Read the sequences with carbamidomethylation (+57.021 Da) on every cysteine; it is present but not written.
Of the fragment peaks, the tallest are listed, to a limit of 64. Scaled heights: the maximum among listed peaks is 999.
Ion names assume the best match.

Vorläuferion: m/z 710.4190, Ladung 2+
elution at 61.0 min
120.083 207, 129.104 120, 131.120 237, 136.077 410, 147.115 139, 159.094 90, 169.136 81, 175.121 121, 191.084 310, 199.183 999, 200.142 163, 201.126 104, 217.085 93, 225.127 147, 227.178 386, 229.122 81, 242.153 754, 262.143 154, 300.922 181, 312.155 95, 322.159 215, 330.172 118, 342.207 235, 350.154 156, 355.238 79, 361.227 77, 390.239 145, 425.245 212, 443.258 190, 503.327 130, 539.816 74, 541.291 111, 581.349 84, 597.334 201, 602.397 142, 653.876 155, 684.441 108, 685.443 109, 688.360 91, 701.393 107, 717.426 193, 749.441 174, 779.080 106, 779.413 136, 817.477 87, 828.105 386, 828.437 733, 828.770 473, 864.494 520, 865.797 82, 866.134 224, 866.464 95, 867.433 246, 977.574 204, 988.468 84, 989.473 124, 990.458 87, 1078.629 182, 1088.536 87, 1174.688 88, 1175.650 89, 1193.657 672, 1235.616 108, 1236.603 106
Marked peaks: y1 (147.12), y2 (262.14), y3 (390.24), y4 (503.33), y5 (602.40), y6 (717.43), y7 (864.49), y8 (977.57), y9 (1078.63), y9 2+ (539.82), y10 (1193.66), y10 2+ (597.33), y11 2+ (653.88), b2 (227.18), b3 (342.21), b4 (443.26), y1-H2O (129.10), y10-H2O (1175.65), b4-H2O (425.25), a2 (199.18), int(LD-CO) (201.13), int(DT) (217.09), int(LD) (229.12), int(LDT) (330.17), imm(F) (120.08)
Potential peptides:
* LLDTLFDVLKDK, probability 0.99
Modifications: none
Formula: C66H110N14O20
Calculated mass: 1418.8021 Da
Error: +15.0 ppm
Backbone bonds with an ion: 11 of 11
Protein's organism: Carnobacterium divergens
Measured neutral mass: 1418.823 Da
Stretches of unproven order: none

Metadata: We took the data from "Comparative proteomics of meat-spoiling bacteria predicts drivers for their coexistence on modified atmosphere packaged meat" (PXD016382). Sample details: material: bacterial cells; medium: meat simulation medium; time: exponential growth phase. The proteins had been digested by trypsin. Instrument and fragmentation method: Q Exactive HF-X, HCD.